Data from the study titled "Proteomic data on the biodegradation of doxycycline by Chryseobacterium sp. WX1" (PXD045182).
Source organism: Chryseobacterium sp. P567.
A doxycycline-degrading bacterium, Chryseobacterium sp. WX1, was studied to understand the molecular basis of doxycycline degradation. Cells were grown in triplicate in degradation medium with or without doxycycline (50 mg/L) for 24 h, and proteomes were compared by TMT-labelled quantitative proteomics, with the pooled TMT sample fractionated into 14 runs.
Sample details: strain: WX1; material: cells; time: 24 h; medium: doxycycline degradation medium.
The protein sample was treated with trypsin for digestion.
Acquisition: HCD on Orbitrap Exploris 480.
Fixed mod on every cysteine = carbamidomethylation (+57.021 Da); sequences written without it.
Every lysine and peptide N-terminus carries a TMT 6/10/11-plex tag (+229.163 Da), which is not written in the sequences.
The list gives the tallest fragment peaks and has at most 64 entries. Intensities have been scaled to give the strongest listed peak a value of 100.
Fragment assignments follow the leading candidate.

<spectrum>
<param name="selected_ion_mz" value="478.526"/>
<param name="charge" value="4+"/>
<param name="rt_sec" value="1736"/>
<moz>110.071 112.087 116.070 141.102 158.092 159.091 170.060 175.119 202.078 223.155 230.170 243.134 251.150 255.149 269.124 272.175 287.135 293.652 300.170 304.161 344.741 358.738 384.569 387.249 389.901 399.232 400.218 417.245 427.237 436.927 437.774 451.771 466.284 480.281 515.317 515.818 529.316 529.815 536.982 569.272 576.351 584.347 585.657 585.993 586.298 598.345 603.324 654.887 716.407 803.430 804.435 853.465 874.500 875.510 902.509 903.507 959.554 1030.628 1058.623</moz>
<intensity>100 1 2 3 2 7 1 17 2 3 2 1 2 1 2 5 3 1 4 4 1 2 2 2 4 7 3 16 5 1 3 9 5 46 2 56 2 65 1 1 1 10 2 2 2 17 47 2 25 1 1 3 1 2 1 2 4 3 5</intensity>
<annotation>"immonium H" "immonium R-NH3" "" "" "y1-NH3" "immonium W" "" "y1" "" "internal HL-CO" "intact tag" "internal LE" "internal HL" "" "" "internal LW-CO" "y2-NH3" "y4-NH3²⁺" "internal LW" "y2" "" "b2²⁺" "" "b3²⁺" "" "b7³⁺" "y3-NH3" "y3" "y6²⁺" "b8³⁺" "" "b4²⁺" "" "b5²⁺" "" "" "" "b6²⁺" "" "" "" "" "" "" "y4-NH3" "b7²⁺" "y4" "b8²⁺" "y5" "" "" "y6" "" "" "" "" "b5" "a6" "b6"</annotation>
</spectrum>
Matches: {"KEGEGVHLWLER": "99%"}
Theoretical neutral mass: 1910.0780 Da
Source protein: cytochrome-c oxidase (ccoN, A0AAD0YWJ4)
Protein positions: 507-518
Precursor neutral mass: 1910.075 Da
Order not fixed by the main ion series: K1-E2